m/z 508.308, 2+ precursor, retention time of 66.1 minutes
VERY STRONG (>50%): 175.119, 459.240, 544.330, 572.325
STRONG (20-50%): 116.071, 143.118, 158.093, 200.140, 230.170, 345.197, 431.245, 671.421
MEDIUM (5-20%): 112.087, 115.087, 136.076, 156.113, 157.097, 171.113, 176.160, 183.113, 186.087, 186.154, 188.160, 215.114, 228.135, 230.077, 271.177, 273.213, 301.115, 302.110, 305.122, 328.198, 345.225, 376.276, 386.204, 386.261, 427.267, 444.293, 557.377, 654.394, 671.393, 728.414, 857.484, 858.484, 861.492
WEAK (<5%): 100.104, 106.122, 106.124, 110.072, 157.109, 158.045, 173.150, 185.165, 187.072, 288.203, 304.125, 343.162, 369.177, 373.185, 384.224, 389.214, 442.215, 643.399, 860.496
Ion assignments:
immonium R-NH3 112.087
GI-CO internal 143.118
VG internal 157.097
y1-H2O 157.109
y1-NH3 158.093
GI internal 171.113
y1 175.119
NI-CO internal 200.140
NI internal 228.135
tag ion 230.170
y2-NH3 271.177
y2 288.203
y3-NH3 328.198
b1 345.197
y3 345.225
NIVG internal 384.224
y4-NH3 427.267
a2 431.245
b2-NH3 442.215
y4 444.293
b2 459.240
a3 544.330
y5 557.377
b3 572.325
a4 643.399
y6-NH3 654.394
b4 671.393
y6 671.421
b5 728.414
Match: [+229.1629]-DNIVGIR, near certain, 99%
Modifications: a TMT 6/10/11-plex tag on the N-terminus; Chemical formula: C41[13C]4H79N12[15N]O13; Calculated monoisotopic mass: 1014.6025 Da; Matched intensity: 71%; Backbone bonds with an ion: 6 of 6; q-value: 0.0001; Source protein: Chromosome associated protein G, isoform F (Cap-G, A1Z987); Precursor neutral mass: 1014.601 Da; Order not shown by the fragments: none

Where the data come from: Organism(s): Drosophila melanogaster. Sample conditions: material: whole embryos; time: 3-5 h after egg laying (post-MZT); extract: iPOND streptavidin pull-down of EdU-labelled nascent chromatin; multiplexed conditions: EdU pulse and thymidine chase replicates. Enzyme: trypsin. Ion dissociation was performed by HCD.